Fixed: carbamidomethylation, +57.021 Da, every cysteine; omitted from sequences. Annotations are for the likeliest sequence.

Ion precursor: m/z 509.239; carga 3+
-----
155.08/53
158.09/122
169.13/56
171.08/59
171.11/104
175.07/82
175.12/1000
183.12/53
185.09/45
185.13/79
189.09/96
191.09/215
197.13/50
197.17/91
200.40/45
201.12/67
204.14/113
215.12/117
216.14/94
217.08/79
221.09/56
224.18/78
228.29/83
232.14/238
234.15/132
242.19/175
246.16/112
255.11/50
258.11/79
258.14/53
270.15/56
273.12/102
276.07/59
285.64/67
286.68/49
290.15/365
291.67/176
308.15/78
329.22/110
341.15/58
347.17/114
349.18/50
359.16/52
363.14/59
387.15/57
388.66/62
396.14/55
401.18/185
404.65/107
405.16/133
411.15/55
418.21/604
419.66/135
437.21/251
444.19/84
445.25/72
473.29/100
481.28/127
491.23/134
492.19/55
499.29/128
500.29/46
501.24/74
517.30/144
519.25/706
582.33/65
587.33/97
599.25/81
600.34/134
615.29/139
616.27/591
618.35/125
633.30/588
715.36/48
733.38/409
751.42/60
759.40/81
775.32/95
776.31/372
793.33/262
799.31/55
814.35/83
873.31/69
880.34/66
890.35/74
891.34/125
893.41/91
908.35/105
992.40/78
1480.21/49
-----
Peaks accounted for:
  175.12 y1
  290.15 y2
  418.21 y3
  519.25 y4
  633.30 y5
  793.33 y6
  599.25 y10(2+)
  242.19 b2
  329.22 b3
  517.30 b5
  618.35 b6
  733.38 b7
  893.41 b8
  158.09 y1-NH3
  273.12 y2-NH3
  401.18 y3-NH3
  501.24 y4-H2O
  615.29 y5-H2O
  616.27 y5-NH3
  308.15 y5-H2O(2+)
  775.32 y6-H2O
  776.31 y6-NH3
  388.66 y6-NH3(2+)
  890.35 y7-H2O
  891.34 y7-NH3
  224.18 b2-H2O
  499.29 b5-H2O
  600.34 b6-H2O
  715.36 b7-H2O
  171.08 int(ST-H2O)
  175.07 int(SS)
  183.12 int(LS-H2O)
  189.09 int(ST)
  201.12 int(LS)
  217.08 int(TD)
  276.07 int(DC)
Leading candidate: KLSSTTDCNTQDR
Chance of being right: 0.99
Modified residues: only the fixed ones
Calculated monoisotopic mass: 1524.6838 Da
Share of listed intensity explained: 61%
Bond coverage: 10 of 12
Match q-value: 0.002
Peptide ends: one end was not made by the enzyme
Order not shown by the fragments: K1-L2, S4-T5

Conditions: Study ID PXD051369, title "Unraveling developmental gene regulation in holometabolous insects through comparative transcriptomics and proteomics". The sample was sourced from Bombyx mori. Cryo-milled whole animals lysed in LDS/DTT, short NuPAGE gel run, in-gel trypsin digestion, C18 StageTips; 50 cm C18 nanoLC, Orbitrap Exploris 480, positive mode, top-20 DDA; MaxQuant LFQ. Recorded for this sample: material: whole animal; time: egg, freshly laid (white); stage: egg. The proteins were cleaved with trypsin. Fragment spectra were generated by HCD and measured on Orbitrap Exploris 480.